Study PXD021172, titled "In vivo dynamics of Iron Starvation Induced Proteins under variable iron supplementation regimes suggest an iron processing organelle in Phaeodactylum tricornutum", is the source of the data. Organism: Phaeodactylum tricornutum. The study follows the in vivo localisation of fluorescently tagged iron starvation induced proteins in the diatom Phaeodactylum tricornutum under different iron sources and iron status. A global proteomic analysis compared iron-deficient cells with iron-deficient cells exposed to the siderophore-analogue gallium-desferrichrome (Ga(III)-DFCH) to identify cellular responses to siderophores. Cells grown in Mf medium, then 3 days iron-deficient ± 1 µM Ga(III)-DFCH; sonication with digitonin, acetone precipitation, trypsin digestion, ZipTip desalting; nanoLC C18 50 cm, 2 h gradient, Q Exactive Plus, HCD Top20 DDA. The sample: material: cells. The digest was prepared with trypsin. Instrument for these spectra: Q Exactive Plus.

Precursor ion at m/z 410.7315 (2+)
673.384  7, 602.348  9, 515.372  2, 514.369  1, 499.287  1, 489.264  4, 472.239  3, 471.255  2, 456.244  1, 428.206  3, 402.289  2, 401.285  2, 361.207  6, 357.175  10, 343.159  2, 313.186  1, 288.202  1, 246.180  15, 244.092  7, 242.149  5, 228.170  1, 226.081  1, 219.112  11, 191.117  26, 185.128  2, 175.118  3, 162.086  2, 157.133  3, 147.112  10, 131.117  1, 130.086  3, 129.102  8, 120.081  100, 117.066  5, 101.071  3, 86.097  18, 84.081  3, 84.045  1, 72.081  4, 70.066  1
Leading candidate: FALQDVK
Match confidence: firm
Runners-up: -
Modified residues: none; Elemental formula: C38H61N9O11; Mass error: -0.7 ppm; Share of listed intensity explained: 91%; Bond coverage: 6 of 6; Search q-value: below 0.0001; Source protein: Uncharacterized protein (PTTT1_LOCUS17549, A0A8J9X3T6); Organism: Phaeodactylum tricornutum; Measured neutral mass: 819.448 Da
Matched peaks:
* 72.081 = imm. V
* 84.045 = imm. Q-NH3
* 84.081 = imm. K-NH3
* 86.097 = imm. L/I
* 101.071 = imm. Q
* 120.081 = imm. F
* 129.102 = y1-H2O
* 130.086 = y1-NH3
* 147.112 = y1
* 157.133 = internal AL-CO
* 185.128 = internal AL
* 191.117 = a2
* 219.112 = b2
* 228.170 = y2-H2O
* 242.149 = internal LQ
* 244.092 = internal QD
* 246.180 = y2
* 313.186 = internal ALQ
* 343.159 = internal QDV
* 357.175 = internal LQD
* 361.207 = y3
* 456.244 = internal LQDV
* 471.255 = y4-H2O
* 472.239 = y4-NH3
* 489.264 = y4
* 602.348 = y5
* 673.384 = y6